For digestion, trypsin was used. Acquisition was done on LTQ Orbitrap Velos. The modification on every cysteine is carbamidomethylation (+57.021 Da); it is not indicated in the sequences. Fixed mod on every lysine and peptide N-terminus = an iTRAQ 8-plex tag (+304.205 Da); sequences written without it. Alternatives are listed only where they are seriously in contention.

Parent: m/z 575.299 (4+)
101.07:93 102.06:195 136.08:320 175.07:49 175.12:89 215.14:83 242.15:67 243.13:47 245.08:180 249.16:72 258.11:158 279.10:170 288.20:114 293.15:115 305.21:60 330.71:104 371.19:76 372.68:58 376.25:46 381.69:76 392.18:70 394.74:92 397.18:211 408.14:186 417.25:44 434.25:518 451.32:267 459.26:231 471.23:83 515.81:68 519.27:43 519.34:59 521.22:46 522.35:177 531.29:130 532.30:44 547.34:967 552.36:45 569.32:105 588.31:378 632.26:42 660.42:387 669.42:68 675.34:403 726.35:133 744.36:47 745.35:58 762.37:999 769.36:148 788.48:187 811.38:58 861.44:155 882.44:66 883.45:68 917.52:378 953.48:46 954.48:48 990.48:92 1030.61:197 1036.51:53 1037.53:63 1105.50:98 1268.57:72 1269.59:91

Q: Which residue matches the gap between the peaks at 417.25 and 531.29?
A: A gap of 114.04 fits asparagine (N), residue mass 114.04.

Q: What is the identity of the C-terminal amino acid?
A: The residue is arginine (R).

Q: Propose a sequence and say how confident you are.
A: EILQEIYDEVSSGNEIR
Posterior probability: 99%

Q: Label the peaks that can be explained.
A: 175.12 -> y_1, 288.20 -> y_2, 417.25 -> y_3, 531.29 -> y_4, 588.31 -> y_5, 675.34 -> y_6, 762.37 -> y_7, 381.69 -> y_7^2, 861.44 -> y_8, 990.48 -> y_9, 1105.50 -> y_10, 1268.57 -> y_11, 434.25 -> b_1, 547.34 -> b_2, 660.42 -> b_3, 788.48 -> b_4, 917.52 -> b_5, 1030.61 -> b_6, 744.36 -> y_7-18, 745.35 -> y_7-17, 372.68 -> y_7-18^2, 811.38 -> y_14-17^2, 519.34 -> a_2, 175.07 -> int. SS, 215.14 -> int. EI-28, 242.15 -> int. LQ, 243.13 -> int. EI, 245.08 -> int. DE, 258.11 -> int. QE, 279.10 -> int. YD, 371.19 -> int. LQE, 392.18 -> int. IYD, 408.14 -> int. YDE, 521.22 -> int. EIYD, 101.07 -> imm(Q), 102.06 -> imm(E), 136.08 -> imm(Y), 1269.59 -> y_11 iso1

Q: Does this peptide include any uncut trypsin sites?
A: Missed cleavages: none.